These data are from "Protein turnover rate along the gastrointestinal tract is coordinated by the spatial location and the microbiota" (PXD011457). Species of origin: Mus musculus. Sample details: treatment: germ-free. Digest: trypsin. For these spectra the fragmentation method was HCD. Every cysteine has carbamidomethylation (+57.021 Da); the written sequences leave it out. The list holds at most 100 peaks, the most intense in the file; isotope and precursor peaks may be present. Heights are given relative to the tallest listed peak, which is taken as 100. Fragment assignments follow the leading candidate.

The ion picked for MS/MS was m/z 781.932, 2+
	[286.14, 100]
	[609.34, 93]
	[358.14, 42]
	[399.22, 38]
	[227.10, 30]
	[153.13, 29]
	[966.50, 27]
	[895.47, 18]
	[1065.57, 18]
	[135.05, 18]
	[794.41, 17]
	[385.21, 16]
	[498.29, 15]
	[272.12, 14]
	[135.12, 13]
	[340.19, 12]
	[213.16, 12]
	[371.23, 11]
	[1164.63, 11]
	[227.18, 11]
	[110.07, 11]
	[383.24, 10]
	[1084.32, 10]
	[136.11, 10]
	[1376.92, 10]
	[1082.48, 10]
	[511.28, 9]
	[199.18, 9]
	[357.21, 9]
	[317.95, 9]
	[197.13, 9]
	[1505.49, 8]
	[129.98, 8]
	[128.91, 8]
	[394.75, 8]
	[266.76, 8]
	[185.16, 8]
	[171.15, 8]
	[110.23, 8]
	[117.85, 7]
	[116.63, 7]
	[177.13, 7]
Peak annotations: 153.13 y1, 383.24 y3, 609.34 y5, 794.41 y7, 895.47 y8, 966.50 y9, 1065.57 y10, 1164.63 y11, 286.14 b3, 399.22 b4, 498.29 b5, 135.12 y1-H2O, 136.11 y1-NH3, 371.23 a4, 185.16 internal LV-CO, 199.18 internal IL-CO, 213.16 internal LV, 227.10 internal PE, 227.18 internal IL, 358.14 internal PEM
Top candidate: GDILVVATGQPEMVK(+6.02)
P(correct): 0.99
Explained intensity: 71%
Protein: C-1-tetrahydrofolate synthase, cytoplasmic (Mthfd1, Q922D8)
Species: Mus musculus
Neutral mass: 1561.849 Da